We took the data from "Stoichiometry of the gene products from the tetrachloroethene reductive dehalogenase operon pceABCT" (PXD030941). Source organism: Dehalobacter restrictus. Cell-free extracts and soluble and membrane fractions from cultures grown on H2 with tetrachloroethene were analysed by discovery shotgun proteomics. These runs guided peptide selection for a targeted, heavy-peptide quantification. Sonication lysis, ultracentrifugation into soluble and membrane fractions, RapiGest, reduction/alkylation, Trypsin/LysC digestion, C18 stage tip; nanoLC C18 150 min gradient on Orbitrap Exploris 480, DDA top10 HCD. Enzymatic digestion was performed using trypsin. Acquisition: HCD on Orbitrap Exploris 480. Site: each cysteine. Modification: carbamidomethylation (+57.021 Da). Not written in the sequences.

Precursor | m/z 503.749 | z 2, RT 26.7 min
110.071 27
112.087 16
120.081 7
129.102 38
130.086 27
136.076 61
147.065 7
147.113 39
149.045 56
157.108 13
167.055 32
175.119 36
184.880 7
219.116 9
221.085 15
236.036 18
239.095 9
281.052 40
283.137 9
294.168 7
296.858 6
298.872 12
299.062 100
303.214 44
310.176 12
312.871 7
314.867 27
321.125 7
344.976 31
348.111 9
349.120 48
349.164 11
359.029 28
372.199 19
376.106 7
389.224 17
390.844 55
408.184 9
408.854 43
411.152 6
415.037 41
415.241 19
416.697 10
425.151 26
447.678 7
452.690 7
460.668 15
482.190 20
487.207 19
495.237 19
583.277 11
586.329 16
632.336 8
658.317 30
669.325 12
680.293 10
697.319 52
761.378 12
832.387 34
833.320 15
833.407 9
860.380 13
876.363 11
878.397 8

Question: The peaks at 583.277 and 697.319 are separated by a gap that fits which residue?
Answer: Spacing 114.042 -> asparagine (N), residue mass 114.043.

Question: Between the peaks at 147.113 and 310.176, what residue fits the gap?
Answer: The gap equals 163.063 and corresponds to tyrosine (Y), which has a residue mass of 163.063.

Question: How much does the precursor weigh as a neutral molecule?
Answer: 1005.483 Da, calculated as (m/z − 1.00728) × 2.

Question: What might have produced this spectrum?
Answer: RHMGTNYK
Match probability: 98%

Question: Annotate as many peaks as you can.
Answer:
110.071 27 imm(H)
112.087 16 imm(R-NH3)
120.081 7 ?
129.102 38 y1-H2O+
130.086 27 y1-NH3+
136.076 61 imm(Y)
147.065 7 ?
147.113 39 y1+
149.045 56 ?
157.108 13 ?
167.055 32 ?
175.119 36 ?
184.880 7 ?
219.116 9 ?
221.085 15 ?
236.036 18 ?
239.095 9 ?
281.052 40 ?
283.137 9 b5-H2O++
294.168 7 b2+
296.858 6 ?
298.872 12 ?
299.062 100 ?
303.214 44 ?
310.176 12 y2+
312.871 7 ?
314.867 27 ?
321.125 7 ?
344.976 31 ?
348.111 9 ?
349.120 48 ?
349.164 11 b6++
359.029 28 ?
372.199 19 ?
376.106 7 ?
389.224 17 ?
390.844 55 ?
408.184 9 b3-NH3+
408.854 43 ?
411.152 6 ?
415.037 41 ?
415.241 19 ?
416.697 10 y7-H2O++
425.151 26 ?
447.678 7 ?
452.690 7 ?
460.668 15 ?
482.190 20 ?
487.207 19 ?
495.237 19 precursor-NH3++
583.277 11 b5+
586.329 16 ?
632.336 8 ?
658.317 30 ?
669.325 12 a6+
680.293 10 b6-NH3+
697.319 52 b6+
761.378 12 ?
832.387 34 a7+
833.320 15 ?
833.407 9 ?
860.380 13 b7+
876.363 11 ?
878.397 8 ?